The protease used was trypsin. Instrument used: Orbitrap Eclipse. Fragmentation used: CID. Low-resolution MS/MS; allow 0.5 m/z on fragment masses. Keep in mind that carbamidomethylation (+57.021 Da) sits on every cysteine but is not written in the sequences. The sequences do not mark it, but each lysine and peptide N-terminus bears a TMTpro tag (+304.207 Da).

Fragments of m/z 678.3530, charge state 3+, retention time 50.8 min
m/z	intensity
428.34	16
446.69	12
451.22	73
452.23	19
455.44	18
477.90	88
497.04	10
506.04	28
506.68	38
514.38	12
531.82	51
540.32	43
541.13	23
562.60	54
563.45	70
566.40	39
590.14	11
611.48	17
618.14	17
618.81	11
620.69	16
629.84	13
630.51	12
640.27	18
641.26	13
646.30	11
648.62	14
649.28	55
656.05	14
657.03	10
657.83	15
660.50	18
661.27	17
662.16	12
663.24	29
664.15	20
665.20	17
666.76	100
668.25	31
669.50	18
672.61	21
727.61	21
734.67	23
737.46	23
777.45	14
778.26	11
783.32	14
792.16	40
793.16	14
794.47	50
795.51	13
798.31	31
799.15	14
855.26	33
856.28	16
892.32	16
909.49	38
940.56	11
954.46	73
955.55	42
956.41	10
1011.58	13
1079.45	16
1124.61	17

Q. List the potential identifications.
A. GYDSAGVGLDGGNDK
Match confidence: very high

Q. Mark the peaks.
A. 477.90 is b7 2+, 954.46 is b7, 451.22 is y1, 649.28 is b11 2+, 562.60 is b9 2+, 794.47 is y5, 540.32 is y8 2+, 955.55 is b7 iso1, 792.16 is b14 2+, 566.40 is y2, 506.68 is b8 2+, 909.49 is y6, 855.26 is b6, 798.31 is b5, 737.46 is y4, 734.67 is b13 2+, 672.61 is p-H2O 3+, 452.23 is y1 iso1, 640.27 is b3, 455.44 is y6 2+, 1124.61 is b9, 856.28 is b6 iso1, 1079.45 is y8, 620.69 is b10 2+, 799.15 is b5 iso1, 777.45 is y5-NH3, 795.51 is y5 iso1, 1011.58 is b8, 590.14 is y9 2+

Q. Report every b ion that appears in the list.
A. b3, b5, b6, b7, b8, b9, b10, b11, b13 and b14.